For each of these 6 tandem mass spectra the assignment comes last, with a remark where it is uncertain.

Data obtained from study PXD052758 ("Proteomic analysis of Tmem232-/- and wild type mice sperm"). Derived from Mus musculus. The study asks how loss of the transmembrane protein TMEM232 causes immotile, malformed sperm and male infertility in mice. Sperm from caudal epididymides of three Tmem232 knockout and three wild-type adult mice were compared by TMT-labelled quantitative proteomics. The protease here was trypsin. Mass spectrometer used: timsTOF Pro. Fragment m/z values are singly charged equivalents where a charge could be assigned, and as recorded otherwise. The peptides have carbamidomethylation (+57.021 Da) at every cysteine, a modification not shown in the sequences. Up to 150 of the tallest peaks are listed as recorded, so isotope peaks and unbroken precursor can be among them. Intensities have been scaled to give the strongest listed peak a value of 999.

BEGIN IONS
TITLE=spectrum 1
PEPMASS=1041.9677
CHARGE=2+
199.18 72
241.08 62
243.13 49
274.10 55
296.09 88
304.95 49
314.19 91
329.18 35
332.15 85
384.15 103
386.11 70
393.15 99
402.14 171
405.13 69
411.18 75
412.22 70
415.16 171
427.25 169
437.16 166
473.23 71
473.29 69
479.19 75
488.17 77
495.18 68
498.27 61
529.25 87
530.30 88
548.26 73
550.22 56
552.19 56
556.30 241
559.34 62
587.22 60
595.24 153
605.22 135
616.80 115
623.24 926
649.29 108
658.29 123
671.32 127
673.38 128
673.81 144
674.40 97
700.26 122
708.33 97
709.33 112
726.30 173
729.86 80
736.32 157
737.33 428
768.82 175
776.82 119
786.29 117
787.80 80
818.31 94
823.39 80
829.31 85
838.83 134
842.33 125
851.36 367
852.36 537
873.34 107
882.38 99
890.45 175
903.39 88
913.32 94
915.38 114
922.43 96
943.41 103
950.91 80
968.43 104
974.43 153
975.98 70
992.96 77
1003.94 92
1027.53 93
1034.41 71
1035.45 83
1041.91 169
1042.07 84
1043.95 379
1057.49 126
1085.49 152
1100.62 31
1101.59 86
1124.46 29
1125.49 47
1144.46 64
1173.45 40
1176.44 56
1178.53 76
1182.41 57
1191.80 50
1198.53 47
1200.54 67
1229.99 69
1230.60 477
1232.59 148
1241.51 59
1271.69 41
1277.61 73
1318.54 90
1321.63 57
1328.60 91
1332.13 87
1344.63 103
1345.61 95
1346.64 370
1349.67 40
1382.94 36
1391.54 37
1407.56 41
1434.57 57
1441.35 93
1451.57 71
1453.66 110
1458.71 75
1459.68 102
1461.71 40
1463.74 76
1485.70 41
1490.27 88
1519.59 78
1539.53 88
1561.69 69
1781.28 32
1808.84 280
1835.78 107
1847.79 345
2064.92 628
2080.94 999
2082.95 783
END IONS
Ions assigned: no assignments
Candidate peptides: no confident match

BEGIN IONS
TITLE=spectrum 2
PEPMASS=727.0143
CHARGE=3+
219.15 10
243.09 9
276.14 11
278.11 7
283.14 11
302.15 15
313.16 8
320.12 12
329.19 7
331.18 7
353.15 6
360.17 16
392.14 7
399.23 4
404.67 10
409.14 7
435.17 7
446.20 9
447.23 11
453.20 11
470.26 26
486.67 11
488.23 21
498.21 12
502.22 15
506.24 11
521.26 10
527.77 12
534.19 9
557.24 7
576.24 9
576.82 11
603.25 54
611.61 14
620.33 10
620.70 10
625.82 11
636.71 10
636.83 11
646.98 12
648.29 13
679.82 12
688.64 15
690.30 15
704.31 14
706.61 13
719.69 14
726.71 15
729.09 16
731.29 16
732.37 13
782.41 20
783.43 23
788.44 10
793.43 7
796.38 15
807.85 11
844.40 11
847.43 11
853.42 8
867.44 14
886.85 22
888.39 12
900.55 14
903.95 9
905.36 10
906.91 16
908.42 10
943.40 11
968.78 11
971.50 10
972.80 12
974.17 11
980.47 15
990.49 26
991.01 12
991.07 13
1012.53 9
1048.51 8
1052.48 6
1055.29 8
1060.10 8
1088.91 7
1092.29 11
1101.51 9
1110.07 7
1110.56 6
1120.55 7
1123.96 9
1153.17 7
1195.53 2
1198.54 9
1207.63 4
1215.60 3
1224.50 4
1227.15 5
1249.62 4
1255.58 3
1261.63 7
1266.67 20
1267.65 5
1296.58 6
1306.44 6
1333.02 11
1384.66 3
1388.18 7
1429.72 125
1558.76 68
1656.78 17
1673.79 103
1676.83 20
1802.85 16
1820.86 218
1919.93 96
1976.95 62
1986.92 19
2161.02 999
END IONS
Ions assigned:
- 446.20: b4
- 1656.78: b15
- 1676.83: y14
Candidate peptides:
1. YQPGGRYLSM(+15.99)SSSIIFEDI | very low, 15%
2. DSRFHTFVQDAESNPLCR | very low, 10%
Different peptides fit this precursor.

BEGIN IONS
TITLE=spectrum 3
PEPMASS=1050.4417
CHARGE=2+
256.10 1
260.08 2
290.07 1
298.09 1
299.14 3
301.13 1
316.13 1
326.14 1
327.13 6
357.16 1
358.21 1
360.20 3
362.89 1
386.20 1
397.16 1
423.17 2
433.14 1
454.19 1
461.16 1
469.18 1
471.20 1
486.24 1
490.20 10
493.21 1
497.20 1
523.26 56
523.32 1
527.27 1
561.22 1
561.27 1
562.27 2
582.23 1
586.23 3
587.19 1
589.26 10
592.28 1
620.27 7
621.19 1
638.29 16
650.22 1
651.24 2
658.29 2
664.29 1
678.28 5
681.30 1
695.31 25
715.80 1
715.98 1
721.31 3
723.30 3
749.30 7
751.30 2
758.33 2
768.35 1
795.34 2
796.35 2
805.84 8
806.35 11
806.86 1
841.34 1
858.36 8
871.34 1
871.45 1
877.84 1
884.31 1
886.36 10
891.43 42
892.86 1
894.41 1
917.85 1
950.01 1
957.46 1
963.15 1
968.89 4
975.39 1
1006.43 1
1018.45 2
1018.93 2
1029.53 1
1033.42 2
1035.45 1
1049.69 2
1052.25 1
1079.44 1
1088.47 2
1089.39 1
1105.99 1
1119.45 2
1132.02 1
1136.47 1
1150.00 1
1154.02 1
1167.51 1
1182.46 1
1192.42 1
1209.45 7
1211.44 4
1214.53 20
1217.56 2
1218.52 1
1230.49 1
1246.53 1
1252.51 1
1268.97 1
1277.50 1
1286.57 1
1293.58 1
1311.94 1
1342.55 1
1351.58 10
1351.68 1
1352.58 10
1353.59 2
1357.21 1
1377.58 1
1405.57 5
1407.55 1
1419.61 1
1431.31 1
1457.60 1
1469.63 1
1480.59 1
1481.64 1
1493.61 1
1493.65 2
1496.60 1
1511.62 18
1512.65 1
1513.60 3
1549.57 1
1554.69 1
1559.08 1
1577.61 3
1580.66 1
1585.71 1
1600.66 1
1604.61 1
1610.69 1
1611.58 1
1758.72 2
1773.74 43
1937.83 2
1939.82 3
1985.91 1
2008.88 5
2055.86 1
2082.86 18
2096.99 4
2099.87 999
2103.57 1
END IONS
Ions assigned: no assignments
Candidate peptides: no confident match

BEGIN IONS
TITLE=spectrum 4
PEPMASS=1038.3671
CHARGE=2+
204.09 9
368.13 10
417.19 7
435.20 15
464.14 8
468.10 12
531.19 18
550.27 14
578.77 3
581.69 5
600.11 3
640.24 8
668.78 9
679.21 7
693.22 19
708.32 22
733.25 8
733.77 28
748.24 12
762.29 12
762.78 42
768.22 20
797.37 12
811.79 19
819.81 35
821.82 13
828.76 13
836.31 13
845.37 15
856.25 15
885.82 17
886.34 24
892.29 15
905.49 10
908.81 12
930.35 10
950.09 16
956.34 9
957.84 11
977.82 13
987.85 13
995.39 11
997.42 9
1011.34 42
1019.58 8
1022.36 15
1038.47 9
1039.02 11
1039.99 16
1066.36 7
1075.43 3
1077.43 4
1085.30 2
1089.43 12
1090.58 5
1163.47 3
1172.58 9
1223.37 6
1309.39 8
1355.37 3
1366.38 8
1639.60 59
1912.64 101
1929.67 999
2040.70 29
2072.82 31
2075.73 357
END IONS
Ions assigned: no assignments
Candidate peptides: unassigned

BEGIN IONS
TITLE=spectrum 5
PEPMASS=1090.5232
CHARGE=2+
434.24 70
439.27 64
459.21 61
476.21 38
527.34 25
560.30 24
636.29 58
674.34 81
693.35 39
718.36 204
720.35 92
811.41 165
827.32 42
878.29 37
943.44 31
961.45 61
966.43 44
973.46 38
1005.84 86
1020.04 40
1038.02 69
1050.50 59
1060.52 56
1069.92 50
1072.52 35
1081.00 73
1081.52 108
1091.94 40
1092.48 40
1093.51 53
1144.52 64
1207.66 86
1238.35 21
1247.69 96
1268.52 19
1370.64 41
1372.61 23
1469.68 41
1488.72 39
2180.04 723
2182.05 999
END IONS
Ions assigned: no assignments
Candidate peptides: unassigned

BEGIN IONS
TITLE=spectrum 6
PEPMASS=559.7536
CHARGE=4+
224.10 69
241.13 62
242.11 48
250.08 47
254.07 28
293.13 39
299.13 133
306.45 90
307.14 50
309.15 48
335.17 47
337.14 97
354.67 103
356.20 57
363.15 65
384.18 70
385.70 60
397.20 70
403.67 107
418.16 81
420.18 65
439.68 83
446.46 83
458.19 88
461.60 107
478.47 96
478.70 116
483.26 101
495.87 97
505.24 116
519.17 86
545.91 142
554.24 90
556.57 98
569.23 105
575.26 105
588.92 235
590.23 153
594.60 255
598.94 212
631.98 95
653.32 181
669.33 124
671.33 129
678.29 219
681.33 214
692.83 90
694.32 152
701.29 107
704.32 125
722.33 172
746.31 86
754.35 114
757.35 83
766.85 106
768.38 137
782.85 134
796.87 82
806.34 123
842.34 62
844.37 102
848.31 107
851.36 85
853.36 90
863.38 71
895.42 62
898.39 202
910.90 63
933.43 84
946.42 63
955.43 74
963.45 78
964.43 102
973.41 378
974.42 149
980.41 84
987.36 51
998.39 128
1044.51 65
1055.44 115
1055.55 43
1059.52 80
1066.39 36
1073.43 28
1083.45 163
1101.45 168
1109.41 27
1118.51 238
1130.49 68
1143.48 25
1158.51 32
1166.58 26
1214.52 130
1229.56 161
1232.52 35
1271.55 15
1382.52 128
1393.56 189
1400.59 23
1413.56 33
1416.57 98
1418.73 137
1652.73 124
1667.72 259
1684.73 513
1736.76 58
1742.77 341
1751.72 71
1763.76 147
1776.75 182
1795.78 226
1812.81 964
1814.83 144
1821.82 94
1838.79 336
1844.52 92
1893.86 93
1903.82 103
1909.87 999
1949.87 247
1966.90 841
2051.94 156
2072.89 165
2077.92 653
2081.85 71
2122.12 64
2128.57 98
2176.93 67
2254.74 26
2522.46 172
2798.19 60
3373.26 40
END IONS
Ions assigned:
- 293.13: b2-18
- 653.32: y5
- 898.39: y15-17^2+
- 963.45: y16^2+
- 1083.45: b9
- 1118.51: prec^2+
- 1667.72: y14-17
- 1684.73: y14
- 1795.78: y15-17
- 1812.81: y15
- 2072.89: b17-17
Candidate peptides:
1. YFIQDGDEDEDKKACQFK | low, 55%